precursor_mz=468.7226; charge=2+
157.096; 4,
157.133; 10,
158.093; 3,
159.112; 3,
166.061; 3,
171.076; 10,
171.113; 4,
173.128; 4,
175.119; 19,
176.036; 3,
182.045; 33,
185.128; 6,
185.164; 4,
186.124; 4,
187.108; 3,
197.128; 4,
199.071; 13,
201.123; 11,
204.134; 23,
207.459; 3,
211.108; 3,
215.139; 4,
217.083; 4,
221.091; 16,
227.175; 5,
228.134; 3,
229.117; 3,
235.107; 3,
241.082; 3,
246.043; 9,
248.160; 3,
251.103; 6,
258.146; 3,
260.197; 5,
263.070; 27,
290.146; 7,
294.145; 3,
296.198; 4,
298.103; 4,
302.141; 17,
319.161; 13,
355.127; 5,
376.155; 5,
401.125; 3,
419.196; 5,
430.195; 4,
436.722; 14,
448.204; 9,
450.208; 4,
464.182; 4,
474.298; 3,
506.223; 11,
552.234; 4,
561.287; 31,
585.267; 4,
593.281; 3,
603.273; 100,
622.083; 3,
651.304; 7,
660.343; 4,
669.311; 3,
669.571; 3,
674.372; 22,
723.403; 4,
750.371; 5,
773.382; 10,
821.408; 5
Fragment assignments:
204.134	y2+ +GK
319.161	y3+ +D
448.204	y4+ +E
561.287	y5+ +L
674.372	y6+ +I
821.408	y7+ +M(ox)
263.070	b2+ +DM(ox)
376.155	b3+ +I
186.124	y2-H2O+
187.108	y2-NH3+
430.195	y4-H2O+
199.071	b2-CH4SO+
669.311	b6-CH4SO+
436.722	prec-CH4SO++
Peptide matches:
1) DM(ox)ILEDGK (0.99)
PTMs: oxidation on M2
Molecular formula: C38H65N9O16S
Matched intensity: 30%
From protein: Acetolactate synthase (ilvB, O66759)
Protein positions: 566-573
Measured neutral mass: 935.431 Da
Order not shown by the fragments: G7-K8

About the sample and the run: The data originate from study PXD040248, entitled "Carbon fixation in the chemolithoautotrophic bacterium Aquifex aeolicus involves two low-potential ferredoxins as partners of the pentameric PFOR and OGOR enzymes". Sampled organism(s): Aquifex aeolicus. Experimental condition: strain: VF5; material: cells; medium: SME mineral medium with thiosulfate under H2/CO2; time: late exponential phase; extract: total protein extract (5% SDS), S-Trap digestion. The digestion used trypsin. Fragmentation by HCD; spectra measured on Q Exactive.